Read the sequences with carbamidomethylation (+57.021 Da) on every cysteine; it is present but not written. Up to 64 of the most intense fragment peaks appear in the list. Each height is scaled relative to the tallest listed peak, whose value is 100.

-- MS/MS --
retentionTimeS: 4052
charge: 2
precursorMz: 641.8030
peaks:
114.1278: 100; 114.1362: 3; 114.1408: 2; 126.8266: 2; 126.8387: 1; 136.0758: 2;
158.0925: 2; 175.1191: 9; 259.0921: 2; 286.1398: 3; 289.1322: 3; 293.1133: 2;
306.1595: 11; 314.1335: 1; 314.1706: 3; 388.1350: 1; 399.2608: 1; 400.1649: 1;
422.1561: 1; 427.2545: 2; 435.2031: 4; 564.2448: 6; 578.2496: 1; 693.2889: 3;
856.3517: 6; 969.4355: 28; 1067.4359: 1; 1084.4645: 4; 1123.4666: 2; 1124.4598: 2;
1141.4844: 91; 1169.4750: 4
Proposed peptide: (+28.03)-LGDLYEEEMR
ID confidence: 90%
Modifications: dimethylation on the N-terminus | Chemical formula: C55H87N13O20S | Calculated monoisotopic mass: 1281.5911 Da | Matched intensity: 94% | Source protein: Vimentin (Vim, P20152) | Species: Mus musculus | Observed mass: 1281.591 Da
Assignments: a1 114.13; imm. Y 136.08; y1-NH3 158.09; y1 175.12; internal EE 259.09; internal GDL 286.14; y2-NH3 289.13; internal YE 293.11; y2 306.16; b3 314.17; internal EEE 388.14; a4 399.26; internal YEE 422.16; b4 427.25; y3 435.20; y4 564.24; y5 693.29; y6 856.35; y7 969.44; y8-NH3 1067.44; y8 1084.46; y9-H2O 1123.47; y9-NH3 1124.46; y9 1141.48

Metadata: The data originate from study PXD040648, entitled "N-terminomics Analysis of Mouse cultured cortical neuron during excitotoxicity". organism=Mus musculus. The study asks which neuronal proteins are proteolytically processed during glutamate-induced excitotoxicity, using N-terminomics (TAILS) on cultured mouse cortical neurons. Untreated neurons and neurons treated with 100 µM glutamate, with or without 20 µM calpeptin, for 30 or 240 min were differentially dimethyl-labelled and combined 1:1, in three biological replicates. These runs appear to be fractions of a calpeptin plus glutamate, 240 min, replicate 3 mix. Recorded for this sample: strain: C57BL/6; material: primary cortical neurons (embryonic, 7 days in vitro); medium: neurobasal medium with B27; extract: N-terminal peptide enrichment (TAILS); fraction: fraction 1. Enzymatic digestion was performed using trypsin. Instrument used: LTQ Orbitrap. Fragmentation used: HCD.